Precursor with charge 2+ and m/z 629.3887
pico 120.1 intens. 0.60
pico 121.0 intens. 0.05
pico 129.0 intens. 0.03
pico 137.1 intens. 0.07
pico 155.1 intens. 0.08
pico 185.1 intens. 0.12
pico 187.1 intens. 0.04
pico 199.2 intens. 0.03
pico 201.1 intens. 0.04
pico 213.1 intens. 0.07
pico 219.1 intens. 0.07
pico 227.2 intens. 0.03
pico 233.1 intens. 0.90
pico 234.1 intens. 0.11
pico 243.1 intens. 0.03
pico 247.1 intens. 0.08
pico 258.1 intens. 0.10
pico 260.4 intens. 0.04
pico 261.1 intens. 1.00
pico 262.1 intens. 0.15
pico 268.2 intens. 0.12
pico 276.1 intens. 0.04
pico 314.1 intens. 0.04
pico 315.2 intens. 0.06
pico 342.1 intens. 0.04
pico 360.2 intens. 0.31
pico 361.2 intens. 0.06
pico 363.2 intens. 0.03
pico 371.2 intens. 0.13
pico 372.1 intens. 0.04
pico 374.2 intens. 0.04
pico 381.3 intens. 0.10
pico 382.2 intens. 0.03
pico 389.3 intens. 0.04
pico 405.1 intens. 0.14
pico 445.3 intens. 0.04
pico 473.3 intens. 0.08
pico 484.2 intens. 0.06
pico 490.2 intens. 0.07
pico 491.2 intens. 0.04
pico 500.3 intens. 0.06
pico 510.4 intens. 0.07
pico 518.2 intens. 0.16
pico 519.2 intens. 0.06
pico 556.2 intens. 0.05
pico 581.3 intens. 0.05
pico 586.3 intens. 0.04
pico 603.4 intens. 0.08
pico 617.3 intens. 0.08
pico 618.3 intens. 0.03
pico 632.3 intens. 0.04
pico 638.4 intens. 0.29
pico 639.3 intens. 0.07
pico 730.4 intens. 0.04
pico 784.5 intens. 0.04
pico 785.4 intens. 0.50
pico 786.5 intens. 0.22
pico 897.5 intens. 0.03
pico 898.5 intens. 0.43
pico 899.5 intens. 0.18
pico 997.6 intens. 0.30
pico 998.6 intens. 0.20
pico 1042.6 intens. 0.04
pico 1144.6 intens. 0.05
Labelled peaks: 155.1 (y1 +K(+8)), 268.2 (y2 +L), 381.3 (y3 +I), 510.4 (y4 +E), 581.3 (y5 +A), 638.4 (y6 +G), 785.4 (y7 +F), 898.5 (y8 +L), 997.6 (y9 +V), 1144.6 (y10 +F), 261.1 (b2 +LF), 360.2 (b3 +V), 473.3 (b4 +L), 137.1 (y1-H2O), 363.2 (y3-H2O), 243.1 (b2-H2O), 342.1 (b3-H2O), 730.4 (b7-H2O), 233.1 (a2), 445.3 (a4), 120.1 (imm F), 361.2 (b3 iso1), 382.2 (y3 iso1), 639.3 (y6 iso1), 786.5 (y7 iso1), 899.5 (y8 iso1), 998.6 (y9 iso1)
Likeliest peptide: LFVLFGAEILK(+8) (confidence 0.99)
Mods: a heavy SILAC label on K11; Formula: C57[13C]6H100N10[15N]2O14; Share of listed intensity explained: 71%; Bond coverage: 10 of 10; Protein: Transaldolase (TALDO1, P37837); Observed mass: 1256.763 Da

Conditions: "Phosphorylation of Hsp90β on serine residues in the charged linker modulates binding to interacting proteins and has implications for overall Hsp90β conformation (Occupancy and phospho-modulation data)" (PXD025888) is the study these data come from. The sample derives from Homo sapiens. The instrument was Orbitrap Fusion. Fragment masses are of low resolution, good to about 0.5 m/z.